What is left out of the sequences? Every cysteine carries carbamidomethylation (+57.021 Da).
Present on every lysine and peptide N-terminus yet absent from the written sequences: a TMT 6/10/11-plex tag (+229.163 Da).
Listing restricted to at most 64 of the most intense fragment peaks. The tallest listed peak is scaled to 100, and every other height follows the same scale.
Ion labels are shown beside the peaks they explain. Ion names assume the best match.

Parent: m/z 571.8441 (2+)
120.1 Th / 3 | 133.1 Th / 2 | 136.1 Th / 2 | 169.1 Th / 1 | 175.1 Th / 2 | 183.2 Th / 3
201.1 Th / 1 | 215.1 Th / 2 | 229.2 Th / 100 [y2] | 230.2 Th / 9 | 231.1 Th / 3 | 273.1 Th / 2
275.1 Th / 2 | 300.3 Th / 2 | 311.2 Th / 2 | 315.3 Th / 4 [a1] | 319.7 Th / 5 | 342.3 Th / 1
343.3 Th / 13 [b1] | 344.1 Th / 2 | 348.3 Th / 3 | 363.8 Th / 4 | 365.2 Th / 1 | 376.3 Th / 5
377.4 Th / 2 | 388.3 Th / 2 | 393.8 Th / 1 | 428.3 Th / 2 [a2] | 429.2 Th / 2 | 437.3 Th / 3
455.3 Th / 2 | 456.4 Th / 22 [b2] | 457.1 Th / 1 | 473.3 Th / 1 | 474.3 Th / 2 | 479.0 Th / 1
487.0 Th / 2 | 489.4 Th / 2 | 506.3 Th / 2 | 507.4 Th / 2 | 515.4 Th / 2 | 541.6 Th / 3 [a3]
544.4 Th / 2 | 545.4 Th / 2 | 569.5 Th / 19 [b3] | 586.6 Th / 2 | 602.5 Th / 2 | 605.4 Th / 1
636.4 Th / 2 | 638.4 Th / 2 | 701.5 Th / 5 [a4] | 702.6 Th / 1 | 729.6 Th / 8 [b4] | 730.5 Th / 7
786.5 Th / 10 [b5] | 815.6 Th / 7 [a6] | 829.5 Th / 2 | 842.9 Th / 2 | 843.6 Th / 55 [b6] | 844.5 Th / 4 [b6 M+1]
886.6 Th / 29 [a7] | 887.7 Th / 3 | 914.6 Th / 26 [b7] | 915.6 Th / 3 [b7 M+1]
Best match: LLLCGGAPL
ID confidence: secure
Next best: none
PTMs: only the fixed ones; Calculated monoisotopic mass: 1141.6732 Da; Explained intensity: 73%; Bond coverage: 7 of 8; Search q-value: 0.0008; Protein: Fatty acid CoA ligase Acsl3 (ACSL3, O95573); Protein positions: 447-455

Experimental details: The sample was sourced from Homo sapiens. Peptides were produced with trypsin as the protease. Spectra were recorded on Orbitrap Fusion using HCD fragmentation. Fragment tolerance: 0.5 m/z.